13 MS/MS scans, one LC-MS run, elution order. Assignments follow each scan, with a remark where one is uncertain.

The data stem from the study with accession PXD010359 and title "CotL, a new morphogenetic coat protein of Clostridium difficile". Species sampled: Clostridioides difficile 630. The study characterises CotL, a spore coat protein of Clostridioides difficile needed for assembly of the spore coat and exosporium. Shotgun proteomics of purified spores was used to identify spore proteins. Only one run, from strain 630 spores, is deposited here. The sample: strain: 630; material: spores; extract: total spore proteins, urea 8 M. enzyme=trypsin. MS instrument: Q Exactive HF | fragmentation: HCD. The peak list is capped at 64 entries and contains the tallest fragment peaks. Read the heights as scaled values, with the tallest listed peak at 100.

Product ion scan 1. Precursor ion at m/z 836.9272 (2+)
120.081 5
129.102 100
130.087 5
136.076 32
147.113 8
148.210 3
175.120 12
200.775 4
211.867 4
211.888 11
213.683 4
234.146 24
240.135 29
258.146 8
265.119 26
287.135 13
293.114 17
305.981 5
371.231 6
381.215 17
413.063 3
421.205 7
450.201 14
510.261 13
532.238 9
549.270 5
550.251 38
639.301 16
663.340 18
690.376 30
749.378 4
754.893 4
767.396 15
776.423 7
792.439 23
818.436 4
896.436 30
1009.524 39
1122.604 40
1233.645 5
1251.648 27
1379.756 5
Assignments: 147.113 is y1 +K | 234.146 is y2 +S | 381.215 is y3 +F | 510.261 is y4 +E | 639.301 is y5 +E | 767.396 is y6 +K | 896.436 is y7 +E | 1009.524 is y8 +I | 1122.604 is y9 +I | 1251.648 is y10 +E | 1379.756 is y11 +K | 690.376 is y11++ | 754.893 is y12++ +E | 293.114 is b2 +YE | 421.205 is b3 +K | 550.251 is b4 +E | 663.340 is b5 +I | 776.423 is b6 +I | 129.102 is y1-H2O | 130.087 is y1-NH3 | 749.378 is y6-H2O | 1233.645 is y10-H2O | 532.238 is b4-H2O | 265.119 is a2 | 240.135 is int EK-H2O | 258.146 is int EK | 371.231 is int KEI | 120.081 is F immonium | 136.076 is Y immonium
Call: YEKEIIEKEEFSK isolated at M+1, high, 99%
PTMs: none; Bond coverage: 12 of 12; Taxon: Clostridioides difficile

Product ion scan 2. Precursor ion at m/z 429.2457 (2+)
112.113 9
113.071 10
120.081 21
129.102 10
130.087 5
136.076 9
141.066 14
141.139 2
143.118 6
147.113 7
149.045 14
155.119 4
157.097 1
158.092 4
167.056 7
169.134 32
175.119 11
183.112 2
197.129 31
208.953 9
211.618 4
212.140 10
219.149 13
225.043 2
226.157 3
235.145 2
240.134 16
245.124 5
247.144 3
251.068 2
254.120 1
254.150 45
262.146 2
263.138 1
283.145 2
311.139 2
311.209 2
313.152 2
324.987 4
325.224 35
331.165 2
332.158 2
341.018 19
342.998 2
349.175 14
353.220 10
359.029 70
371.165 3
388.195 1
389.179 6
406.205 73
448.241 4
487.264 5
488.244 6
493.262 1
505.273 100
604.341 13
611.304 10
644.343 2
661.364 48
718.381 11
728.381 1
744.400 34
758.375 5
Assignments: 175.119 is y1 +R | 406.205 is y4 +GSS | 505.273 is y5 +V | 604.341 is y6 +V | 661.364 is y7 +G | 718.381 is y8 +G | 197.129 is b2 +[+26.0157]-LG | 254.150 is b3 +G | 353.220 is b4 +V | 158.092 is y1-NH3 | 245.124 is y2-NH3 | 332.158 is y3-NH3 | 388.195 is y4-H2O | 389.179 is y4-NH3 | 487.264 is y5-H2O | 488.244 is y5-NH3 | 644.343 is y7-NH3 | 112.113 is a1 | 169.134 is a2 | 226.157 is a3 | 325.224 is a4 | 129.102 is int GV-CO | 157.097 is int GV
Call: [+26.0157]-LGGVVGSSR, fairly high, 85%
PTMs: an acetaldehyde adduct on the N-terminus; Bond coverage: 6 of 8; Taxon: Clostridioides difficile

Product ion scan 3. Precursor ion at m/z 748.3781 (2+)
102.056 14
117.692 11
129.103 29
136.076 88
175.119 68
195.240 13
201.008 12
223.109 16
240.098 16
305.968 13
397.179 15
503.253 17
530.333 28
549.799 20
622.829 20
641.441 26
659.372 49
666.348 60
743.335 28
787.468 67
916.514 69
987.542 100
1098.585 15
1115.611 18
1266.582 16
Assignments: 175.119 is y1 +R | 530.333 is y4 +LLE | 659.372 is y5 +E | 787.468 is y6 +K | 916.514 is y7 +E | 987.542 is y8 +A | 1115.611 is y9 +Q | 622.829 is y10++ +E | 666.348 is y11++ +S | 1098.585 is y9-NH3 | 549.799 is y9-NH3++ | 223.109 is a2 | 102.056 is E immonium | 136.076 is Y immonium
Call: YSEQAEKELLER isolated at M+1, high, 99%
PTMs: none; Bond coverage: 9 of 11; Taxon: Clostridioides difficile

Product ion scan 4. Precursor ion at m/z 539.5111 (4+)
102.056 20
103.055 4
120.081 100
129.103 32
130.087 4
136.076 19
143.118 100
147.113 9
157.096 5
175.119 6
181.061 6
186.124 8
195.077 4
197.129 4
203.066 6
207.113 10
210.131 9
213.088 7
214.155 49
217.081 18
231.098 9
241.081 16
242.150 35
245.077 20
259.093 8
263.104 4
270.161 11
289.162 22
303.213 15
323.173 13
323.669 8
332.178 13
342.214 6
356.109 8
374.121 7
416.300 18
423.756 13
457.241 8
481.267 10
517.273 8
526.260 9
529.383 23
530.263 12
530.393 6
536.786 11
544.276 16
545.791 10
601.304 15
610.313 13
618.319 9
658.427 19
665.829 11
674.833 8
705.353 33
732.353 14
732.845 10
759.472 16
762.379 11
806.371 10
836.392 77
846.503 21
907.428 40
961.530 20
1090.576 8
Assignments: 147.113 is y1 +K | 303.213 is y2 +R | 416.300 is y3 +I | 529.383 is y4 +I | 658.427 is y5 +E | 759.472 is y6 +T | 846.503 is y7 +S | 423.756 is y7++ | 961.530 is y8 +D | 481.267 is y8++ | 1090.576 is y9 +E | 545.791 is y9++ | 610.313 is y10++ +E | 674.833 is y11++ +E | 732.353 is y12++ +D | 186.124 is b2 +GK | 342.214 is b4 +GV | 457.241 is b5 +D | 544.276 is b6 +S | 806.371 is b8 +FD | 129.103 is y1-H2O | 130.087 is y1-NH3 | 536.786 is y9-H2O++ | 601.304 is y10-H2O++ | 665.829 is y11-H2O++ | 526.260 is b6-H2O | 356.109 is int DEE-H2O | 374.121 is int DEE | 102.056 is E immonium | 120.081 is F immonium
Call: GKGVDSFDEEEDSTEIIRK isolated at M+1, high, 99%
PTMs: none; Bond coverage: 16 of 18; Taxon: Clostridioides difficile

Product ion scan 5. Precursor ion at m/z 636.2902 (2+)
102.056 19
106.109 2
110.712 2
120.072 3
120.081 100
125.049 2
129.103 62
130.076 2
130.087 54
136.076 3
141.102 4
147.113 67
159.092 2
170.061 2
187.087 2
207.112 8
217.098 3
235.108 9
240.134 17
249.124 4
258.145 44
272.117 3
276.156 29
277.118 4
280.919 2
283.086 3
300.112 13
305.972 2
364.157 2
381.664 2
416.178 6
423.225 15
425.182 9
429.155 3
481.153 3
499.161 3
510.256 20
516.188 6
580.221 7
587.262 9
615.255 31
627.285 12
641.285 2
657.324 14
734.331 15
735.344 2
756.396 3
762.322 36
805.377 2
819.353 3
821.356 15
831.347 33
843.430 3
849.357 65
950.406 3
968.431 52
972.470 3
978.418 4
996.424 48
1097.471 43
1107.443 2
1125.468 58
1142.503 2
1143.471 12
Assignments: 147.113 is y1 +K | 276.156 is y2 +E | 423.225 is y3 +F | 510.256 is y4 +S | 657.324 is y5 +F | 756.396 is y6 +V | 843.430 is y7 +S | 972.470 is y8 +E | 300.112 is b2 +C[+39.9949]R | 429.155 is b3 +E | 516.188 is b4 +S | 615.255 is b5 +V | 762.322 is b6 +F | 381.664 is b6++ | 849.357 is b7 +S | 425.182 is b7++ | 996.424 is b8 +F | 1125.468 is b9 +E | 129.103 is y1-H2O | 130.087 is y1-NH3 | 258.145 is y2-H2O | 283.086 is b2-NH3 | 499.161 is b4-NH3 | 831.347 is b7-H2O | 416.178 is b7-H2O++ | 978.418 is b8-H2O | 272.117 is a2 | 587.262 is a5 | 734.331 is a6 | 821.356 is a7 | 968.431 is a8 | 1097.471 is a9 | 627.285 is parent-H2O++ | 207.112 is int FS-CO | 217.098 is int FS-H2O | 235.108 is int FS | 249.124 is int FE-CO | 277.118 is int FE | 102.056 is E immonium | 120.081 is F immonium
Call: C[+39.9949]RESVFSFEK, medium, 75%

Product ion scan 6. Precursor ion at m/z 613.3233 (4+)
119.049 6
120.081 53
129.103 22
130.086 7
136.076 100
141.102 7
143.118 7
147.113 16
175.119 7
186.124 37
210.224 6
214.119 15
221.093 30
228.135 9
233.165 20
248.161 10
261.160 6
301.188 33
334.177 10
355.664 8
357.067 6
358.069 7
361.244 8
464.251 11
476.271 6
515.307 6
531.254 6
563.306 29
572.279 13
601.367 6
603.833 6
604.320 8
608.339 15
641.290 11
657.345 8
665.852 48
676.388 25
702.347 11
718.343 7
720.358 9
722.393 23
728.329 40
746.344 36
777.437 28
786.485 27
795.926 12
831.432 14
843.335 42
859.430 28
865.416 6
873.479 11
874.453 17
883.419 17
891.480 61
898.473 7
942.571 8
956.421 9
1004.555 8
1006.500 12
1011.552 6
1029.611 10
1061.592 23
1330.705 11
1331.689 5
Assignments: 175.119 is y1 +R | 601.367 is y5 | 301.188 is y5++ | 786.485 is y7 +GK | 942.571 is y9 +GV | 1029.611 is y10 +S | 515.307 is y10++ | 608.339 is y12++ +GE | 1330.705 is y13 +N[+0.9840] | 665.852 is y13++ | 722.393 is y14++ +I | 795.926 is y15++ +F | 572.279 is b6 | 746.344 is b8 +SS | 859.430 is b9 +I | 1006.500 is b10 +F | 657.345 is y13-NH3++ | 728.329 is b8-H2O | 831.432 is a9 | 214.119 is int AAA | 120.081 is F immonium
Call: RAAASDSSIFIN[+0.9840]GESGVGKEIIAR isolated at M+1, fairly high, 90%
PTMs: deamidation on N12; Bond coverage: 11 of 23; Taxon: Clostridioides difficile

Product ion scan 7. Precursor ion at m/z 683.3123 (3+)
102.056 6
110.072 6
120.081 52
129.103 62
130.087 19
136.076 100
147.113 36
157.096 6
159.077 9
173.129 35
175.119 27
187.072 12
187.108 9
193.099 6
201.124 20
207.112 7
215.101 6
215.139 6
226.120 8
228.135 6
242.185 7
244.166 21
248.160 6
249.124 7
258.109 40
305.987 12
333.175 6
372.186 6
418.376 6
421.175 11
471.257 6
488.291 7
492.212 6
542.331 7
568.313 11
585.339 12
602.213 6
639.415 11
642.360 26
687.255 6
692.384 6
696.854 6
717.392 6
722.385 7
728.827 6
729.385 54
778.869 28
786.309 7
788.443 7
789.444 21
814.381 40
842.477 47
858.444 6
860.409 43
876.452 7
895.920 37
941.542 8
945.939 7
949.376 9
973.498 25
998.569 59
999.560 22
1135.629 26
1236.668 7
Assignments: 175.119 is y1 +R | 488.291 is y4 +AIE | 585.339 is y5 +P | 642.360 is y6 +G | 729.385 is y7 +S | 842.477 is y8 +L | 941.542 is y9 +V | 998.569 is y10 +G | 1135.629 is y11 +H | 568.313 is y11++ | 1236.668 is y12 +T | 778.869 is y14++ +C[+57.0215]C[+57.0215] | 814.381 is y15++ +A | 895.920 is y16++ +Y | 258.109 is b2 +[+43.0058]-DV | 421.175 is b3 +Y | 492.212 is b4 +A | 471.257 is y4-NH3 | 129.103 is int GV-CO | 157.096 is int GV | 173.129 is int LS-CO | 201.124 is int LS | 226.120 is int GPA | 102.056 is E immonium | 110.072 is H immonium | 136.076 is Y immonium
Call: [+43.0058]-DVYAC[+57.0215]C[+57.0215]THGVLSGPAIER, medium, 80%

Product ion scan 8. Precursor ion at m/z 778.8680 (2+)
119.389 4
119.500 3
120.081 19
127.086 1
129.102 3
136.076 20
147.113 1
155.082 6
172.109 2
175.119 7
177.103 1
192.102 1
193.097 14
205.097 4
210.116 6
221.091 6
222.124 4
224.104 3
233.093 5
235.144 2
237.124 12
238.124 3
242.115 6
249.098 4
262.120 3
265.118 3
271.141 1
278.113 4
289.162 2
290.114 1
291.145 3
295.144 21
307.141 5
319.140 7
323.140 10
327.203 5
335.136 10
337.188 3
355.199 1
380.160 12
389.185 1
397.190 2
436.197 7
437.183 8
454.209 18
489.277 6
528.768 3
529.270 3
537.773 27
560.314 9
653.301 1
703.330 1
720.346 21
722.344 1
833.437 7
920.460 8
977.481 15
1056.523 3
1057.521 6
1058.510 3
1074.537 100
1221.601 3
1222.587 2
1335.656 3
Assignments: 175.119 is y1 +R | 289.162 is y2 +N | 489.277 is y4 +SI | 560.314 is y5 +A | 720.346 is y6 +C[+57.0215] | 833.437 is y7 +I | 920.460 is y8 +S | 977.481 is y9 +G | 1074.537 is y10 +P | 537.773 is y10++ | 1221.601 is y11 +F | 1335.656 is y13 +GG | 221.091 is b2 +GY | 278.113 is b3 +G | 335.136 is b4 +G | 1056.523 is y10-H2O | 1057.521 is y10-NH3 | 528.768 is y10-H2O++ | 193.097 is a2 | 307.141 is a4 | 127.086 is int PG-CO | 155.082 is int PG | 177.103 is int GF-CO | 205.097 is int GF | 224.104 is int PGS-H2O | 242.115 is int PGS | 262.120 is int GGF | 355.199 is int PGSI | 389.185 is int FPGS | 120.081 is F immonium | 136.076 is Y immonium | 529.270 is y10-H2O++ isotope
Call: GYGGFPGSIC[+57.0215]ASINR isolated at M+1, high, 99%
PTMs: carbamidomethylation on C10; Bond coverage: 12 of 14; Taxon: Clostridioides difficile

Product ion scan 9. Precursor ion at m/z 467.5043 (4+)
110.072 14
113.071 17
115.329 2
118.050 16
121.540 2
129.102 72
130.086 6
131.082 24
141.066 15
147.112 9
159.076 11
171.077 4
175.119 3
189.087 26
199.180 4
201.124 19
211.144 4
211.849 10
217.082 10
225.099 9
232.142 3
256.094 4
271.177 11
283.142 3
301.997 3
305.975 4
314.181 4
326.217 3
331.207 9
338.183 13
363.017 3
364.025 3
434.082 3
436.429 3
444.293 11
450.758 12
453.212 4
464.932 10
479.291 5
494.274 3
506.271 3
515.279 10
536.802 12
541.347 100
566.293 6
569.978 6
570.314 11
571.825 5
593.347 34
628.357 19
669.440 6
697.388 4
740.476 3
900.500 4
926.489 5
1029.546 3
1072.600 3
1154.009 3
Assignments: 175.119 is y1 +R | 232.142 is y2 +G | 331.207 is y3 +V | 444.293 is y4 +L | 541.347 is y5 +P | 271.177 is y5++ | 669.440 is y6 +K | 740.476 is y7 +A | 900.500 is y8 +C[+57.0215] | 450.758 is y8++ | 1029.546 is y9 +E | 515.279 is y9++ | 571.825 is y10++ +I | 628.357 is y11++ +L | 464.932 is y12+++ +H | 569.978 is y15+++ +DLS | 159.076 is b2 +GT | 314.181 is y3-NH3 | 506.271 is y9-H2O++ | 141.066 is b2-H2O | 256.094 is b3-H2O | 131.082 is a2 | 189.087 is int TD-CO | 201.124 is int LS | 211.144 is int PL | 217.082 is int TD | 225.099 is int SH | 338.183 is int LSH | 453.212 is int DLSH | 110.072 is H immonium | 570.314 is y15+++ isotope
Call: GTDLSHLIEC[+57.0215]AKPLVGR isolated at M+1, high, 99%
PTMs: carbamidomethylation on C10; Bond coverage: 13 of 16; Taxon: Clostridioides difficile

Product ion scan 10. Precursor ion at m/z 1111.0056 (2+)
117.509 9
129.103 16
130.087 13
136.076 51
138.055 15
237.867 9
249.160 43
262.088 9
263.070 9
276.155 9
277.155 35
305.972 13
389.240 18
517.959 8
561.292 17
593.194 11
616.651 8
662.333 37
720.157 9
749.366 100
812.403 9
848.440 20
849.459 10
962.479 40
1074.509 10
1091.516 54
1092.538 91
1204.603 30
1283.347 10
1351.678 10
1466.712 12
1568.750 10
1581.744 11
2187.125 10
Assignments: 276.155 is y2 +EK | 389.240 is y3 +L | 561.292 is y5 +GD | 662.333 is y6 +T | 749.366 is y7 +S | 848.440 is y8 +V | 962.479 is y9 +N | 1091.516 is y10 +E | 1204.603 is y11 +I | 1351.678 is y12 +F | 1466.712 is y13 +D | 277.155 is b2 +LY | 129.103 is y1-H2O | 130.087 is y1-NH3 | 1074.509 is y10-NH3 | 249.160 is a2 | 262.088 is int M[+15.9949]N | 263.070 is int DM[+15.9949] | 136.076 is Y immonium
Call: LYTDM[+15.9949]NDFIENVSTGDLEK isolated at M+1, fairly high, 95%
PTMs: oxidation on M5; Bond coverage: 12 of 18; Taxon: Clostridioides difficile

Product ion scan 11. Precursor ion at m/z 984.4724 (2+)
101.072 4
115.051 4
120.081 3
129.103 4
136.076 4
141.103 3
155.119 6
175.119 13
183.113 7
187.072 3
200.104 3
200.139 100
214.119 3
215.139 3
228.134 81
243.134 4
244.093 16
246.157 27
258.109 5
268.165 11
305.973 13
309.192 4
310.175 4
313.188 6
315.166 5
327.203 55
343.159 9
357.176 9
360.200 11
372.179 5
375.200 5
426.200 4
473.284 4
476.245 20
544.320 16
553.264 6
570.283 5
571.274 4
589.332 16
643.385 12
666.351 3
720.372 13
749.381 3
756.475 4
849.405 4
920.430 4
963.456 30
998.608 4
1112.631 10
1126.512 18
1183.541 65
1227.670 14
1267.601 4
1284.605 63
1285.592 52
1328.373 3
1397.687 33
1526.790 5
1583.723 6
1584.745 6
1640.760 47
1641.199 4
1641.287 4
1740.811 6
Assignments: 175.119 is y1 +R | 246.157 is y2 +A | 375.200 is y3 +E | 476.245 is y4 +T | 589.332 is y5 +L | 720.372 is y6 +M | 849.405 is y7 +E | 963.456 is y8 +N | 1126.512 is y9 +Y | 1183.541 is y10 +G | 1284.605 is y11 +T | 1397.687 is y12 +L | 1583.723 is y14 +GE | 1640.760 is y15 +G | 228.134 is b2 +NL | 327.203 is b3 +V | 570.283 is b6 +GGE | 309.192 is b3-H2O | 310.175 is b3-NH3 | 553.264 is b6-NH3 | 666.351 is b7-NH3 | 200.139 is a2 | 115.051 is int GG | 187.072 is int GE | 214.119 is int VGG | 215.139 is int LT | 243.134 is int EL | 244.093 is int NE | 343.159 is int VGGE | 357.176 is int GGEL | 136.076 is Y immonium
Call: NLVGGELTGYNEMLTEAR isolated at M+1, fairly high, 90%
PTMs: none; Bond coverage: 15 of 17; Taxon: Clostridioides difficile

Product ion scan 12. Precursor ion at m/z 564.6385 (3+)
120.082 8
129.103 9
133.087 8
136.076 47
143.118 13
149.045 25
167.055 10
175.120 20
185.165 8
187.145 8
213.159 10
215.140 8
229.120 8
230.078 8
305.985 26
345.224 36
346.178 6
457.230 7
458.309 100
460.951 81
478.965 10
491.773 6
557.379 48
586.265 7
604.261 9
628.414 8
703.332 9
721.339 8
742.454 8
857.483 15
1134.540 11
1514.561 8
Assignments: 175.120 is y1 +R | 345.224 is y3 +VA | 458.309 is y4 +L | 557.379 is y5 +V | 628.414 is y6 +A | 742.454 is y7 +N | 857.483 is y8 +D | 721.339 is b6 | 1134.540 is b10 | 346.178 is b3-H2O | 604.261 is b5-H2O | 703.332 is b6-H2O | 185.165 is int VI-CO | 213.159 is int VI | 229.120 is int VE | 230.078 is int DN | 457.230 is int VEEV | 136.076 is Y immonium
Call: YTVEEVIDNAVLVAR isolated at M+1, high, 99%
PTMs: none; Bond coverage: 8 of 14; Taxon: Clostridioides difficile

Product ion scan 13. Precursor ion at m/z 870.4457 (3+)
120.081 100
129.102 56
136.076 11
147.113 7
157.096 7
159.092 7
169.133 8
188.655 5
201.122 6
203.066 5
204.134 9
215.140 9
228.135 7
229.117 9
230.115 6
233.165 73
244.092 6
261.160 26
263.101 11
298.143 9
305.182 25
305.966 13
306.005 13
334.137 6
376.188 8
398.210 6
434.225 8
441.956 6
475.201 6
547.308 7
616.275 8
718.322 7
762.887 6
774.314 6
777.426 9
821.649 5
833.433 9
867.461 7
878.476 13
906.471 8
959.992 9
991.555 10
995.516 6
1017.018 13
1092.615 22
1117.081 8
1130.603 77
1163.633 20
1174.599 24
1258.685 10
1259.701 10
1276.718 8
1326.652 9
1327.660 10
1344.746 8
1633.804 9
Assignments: 147.113 is y1 +K | 204.134 is y2 +G | 305.182 is y3 +T | 434.225 is y4 +E | 547.308 is y5 +L | 833.433 is y8 +NTA | 1130.603 is y11 +PSI | 1258.685 is y12 +K | 1633.804 is y15 +EN[+0.9840]M | 959.992 is y17++ +WV | 1017.018 is y18++ +N | 1117.081 is y20++ +SL | 261.160 is b2 +IF | 376.188 is b3 +D | 129.102 is y1-H2O | 233.165 is a2 | 201.122 is int SL | 203.066 is int DS | 228.135 is int LN | 229.117 is int VE | 263.101 is int FD | 120.081 is F immonium | 159.092 is W immonium
Call: IFDSLNWVEN[+0.9840]MKPSINTALETGK isolated at M+1, low, 60%; alternatively IFDSLNWVENMKPSINTALETGK isolated at M+2, very low, 25%
Taxon: Clostridioides difficile